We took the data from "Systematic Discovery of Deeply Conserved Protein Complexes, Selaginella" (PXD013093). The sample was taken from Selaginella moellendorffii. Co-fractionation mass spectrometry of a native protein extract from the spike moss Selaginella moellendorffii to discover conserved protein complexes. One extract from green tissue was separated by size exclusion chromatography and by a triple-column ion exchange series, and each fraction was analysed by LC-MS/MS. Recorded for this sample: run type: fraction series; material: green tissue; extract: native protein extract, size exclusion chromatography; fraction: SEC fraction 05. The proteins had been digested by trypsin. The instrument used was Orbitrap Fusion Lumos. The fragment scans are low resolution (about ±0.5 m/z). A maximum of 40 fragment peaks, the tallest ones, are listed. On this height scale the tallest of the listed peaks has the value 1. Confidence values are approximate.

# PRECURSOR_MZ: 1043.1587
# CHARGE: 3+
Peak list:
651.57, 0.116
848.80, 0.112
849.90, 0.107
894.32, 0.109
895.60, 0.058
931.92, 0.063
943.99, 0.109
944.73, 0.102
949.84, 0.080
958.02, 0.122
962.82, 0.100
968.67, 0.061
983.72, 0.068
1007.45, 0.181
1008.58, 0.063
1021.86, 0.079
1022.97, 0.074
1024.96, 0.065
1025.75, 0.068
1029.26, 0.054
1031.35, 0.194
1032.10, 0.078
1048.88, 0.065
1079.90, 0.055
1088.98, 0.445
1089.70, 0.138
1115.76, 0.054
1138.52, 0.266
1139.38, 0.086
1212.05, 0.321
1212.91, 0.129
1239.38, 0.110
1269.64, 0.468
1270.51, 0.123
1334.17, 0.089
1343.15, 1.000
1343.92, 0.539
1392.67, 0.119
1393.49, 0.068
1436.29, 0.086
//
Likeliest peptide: AGESVFDFVYDEADEDTFKPVDGKPPPR [0.90]
Mods: none; Calculated monoisotopic mass: 3126.4458 Da; Error: +2.7 ppm; Backbone bonds with an ion: 6 of 27; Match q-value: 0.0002; Neutral mass: 3126.454 Da; Residues the ladder does not order: A1-D7, E12-D22, G23-R28
Fragment matches:
651.57: y6
949.84: y17^2+
1007.45: y18^2+
1088.98: y19^2+
1138.52: y20^2+
1212.05: y21^2+
1239.38: b22^2+